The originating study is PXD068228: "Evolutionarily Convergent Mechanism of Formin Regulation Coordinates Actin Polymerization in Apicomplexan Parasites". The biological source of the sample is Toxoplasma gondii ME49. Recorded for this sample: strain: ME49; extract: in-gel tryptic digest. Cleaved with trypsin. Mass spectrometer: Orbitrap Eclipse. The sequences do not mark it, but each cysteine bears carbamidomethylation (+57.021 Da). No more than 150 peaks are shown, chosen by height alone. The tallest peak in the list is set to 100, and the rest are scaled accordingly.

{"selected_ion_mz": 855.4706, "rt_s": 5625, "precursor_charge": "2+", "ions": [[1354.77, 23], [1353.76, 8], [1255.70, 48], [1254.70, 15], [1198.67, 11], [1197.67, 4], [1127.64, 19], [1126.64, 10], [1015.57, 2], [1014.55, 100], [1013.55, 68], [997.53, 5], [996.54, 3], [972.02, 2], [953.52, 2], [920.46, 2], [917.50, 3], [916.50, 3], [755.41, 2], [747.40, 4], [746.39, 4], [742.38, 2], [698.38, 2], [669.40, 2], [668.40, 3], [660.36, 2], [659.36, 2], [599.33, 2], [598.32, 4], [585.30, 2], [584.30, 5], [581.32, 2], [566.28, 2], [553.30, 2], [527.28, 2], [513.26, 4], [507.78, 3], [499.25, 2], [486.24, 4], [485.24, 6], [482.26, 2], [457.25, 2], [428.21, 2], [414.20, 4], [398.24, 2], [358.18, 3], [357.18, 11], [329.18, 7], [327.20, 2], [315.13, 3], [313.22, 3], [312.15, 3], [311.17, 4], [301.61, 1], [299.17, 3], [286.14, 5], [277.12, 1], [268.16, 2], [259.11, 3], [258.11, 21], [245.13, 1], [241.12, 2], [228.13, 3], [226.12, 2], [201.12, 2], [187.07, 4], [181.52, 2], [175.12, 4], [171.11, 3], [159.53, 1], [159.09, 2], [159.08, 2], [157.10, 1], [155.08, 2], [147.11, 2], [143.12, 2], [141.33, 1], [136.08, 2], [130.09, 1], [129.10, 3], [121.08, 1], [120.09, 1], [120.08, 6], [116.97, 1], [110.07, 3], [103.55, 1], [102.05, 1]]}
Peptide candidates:
1) ADAVVGALPGLSGQWIR - confident
PTMs: none
Theoretical neutral mass: 1708.9261 Da
Explained intensity: 38%
Bonds covered: 11 of 16
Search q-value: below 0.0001
From protein: AT hook motif-containing protein (TGME49_309250, S8ESA1)
Residues: 2394-2410
Species: Toxoplasma gondii
Residues whose order the peaks leave open: A1-D2, G10-L11, G13-I16
Fragment ions: [(175.12, "y1"), (659.36, "y5"), (746.39, "y6"), (916.50, "y8"), (1013.55, "y9"), (1126.64, "y10"), (1197.67, "y11"), (1254.70, "y12"), (1353.76, "y13"), (187.07, "b2"), (258.11, "b3"), (357.18, "b4"), (513.26, "b6"), (584.30, "b7"), (457.25, "y3-NH3"), (159.08, "a2"), (329.18, "a4"), (228.13, "internal VGA"), (268.16, "internal LPG"), (286.14, "internal DAV"), (327.20, "internal AVVG"), (159.09, "imm W"), (259.11, "b3 M+1"), (358.18, "b4 M+1"), (585.30, "b7 M+1"), (747.40, "y6 M+1"), (917.50, "y8 M+1")]